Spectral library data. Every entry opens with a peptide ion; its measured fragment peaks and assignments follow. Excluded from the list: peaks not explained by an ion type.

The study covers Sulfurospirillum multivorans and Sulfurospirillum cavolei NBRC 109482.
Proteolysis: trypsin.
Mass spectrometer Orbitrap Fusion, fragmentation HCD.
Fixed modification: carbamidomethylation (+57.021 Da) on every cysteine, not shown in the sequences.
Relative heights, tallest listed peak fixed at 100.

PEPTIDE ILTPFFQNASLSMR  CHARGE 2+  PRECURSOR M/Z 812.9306
120.081 (24) "F immonium"
171.113 (7) "TP-CO internal"
175.119 (13) "y1+"
181.097 (5) "TP-H2O internal"
199.108 (8) "TP internal"
199.181 (57) "a2+"
215.139 (12) "LT internal"
217.133 (39) "PF-CO internal"
227.175 (77) "b2+"
245.128 (37) "PF internal"
306.159 (5) "y2+"
328.166 (12) "TPF-H2O internal"
328.223 (22) "b3+"
346.176 (10) "TPF internal"
392.197 (14) "PFF internal"
393.191 (17) "y3+"
506.276 (9) "y4+"
520.256 (11) "PFFQ internal"
593.308 (26) "y5+"
640.810 (5) "y11-NH3++"
649.322 (85) "y11++"
664.346 (23) "y6+"
690.841 (17) "y12-H2O++"
699.846 (33) "y12++"
778.389 (52) "y7+"
803.927 (5) "parent-H2O++"
889.419 (8) "y8-NH3+"
906.447 (56) "y8+"
1053.516 (84) "y9+"
1200.584 (31) "y10+"
1297.637 (100) "y11+"
1398.685 (19) "y12+"
Chance of being right: 99%

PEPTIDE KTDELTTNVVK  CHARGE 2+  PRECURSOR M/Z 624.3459
129.102 (100) "y1-H2O+"
130.086 (14) "y1-NH3+"
147.113 (33) "y1+"
230.150 (8) "b2+"
246.181 (23) "y2+"
345.177 (9) "b3+"
459.293 (5) "y4+"
560.341 (9) "y5+"
587.305 (7) "b5+"
615.342 (19) "parent-H2O++"
615.836 (21) "parent-NH3++"
661.389 (21) "y6+"
688.353 (6) "b6+"
774.474 (15) "y7+"
789.401 (5) "b7+"
886.416 (5) "b8-NH3+"
903.444 (27) "b8+"
903.517 (15) "y8+"
984.502 (5) "b9-H2O+"
985.487 (4) "b9-NH3+"
1002.513 (29) "b9+"
1018.543 (38) "y9+"
1101.581 (19) "b10+"
1119.591 (52) "y10+"
Chance of being right: 99%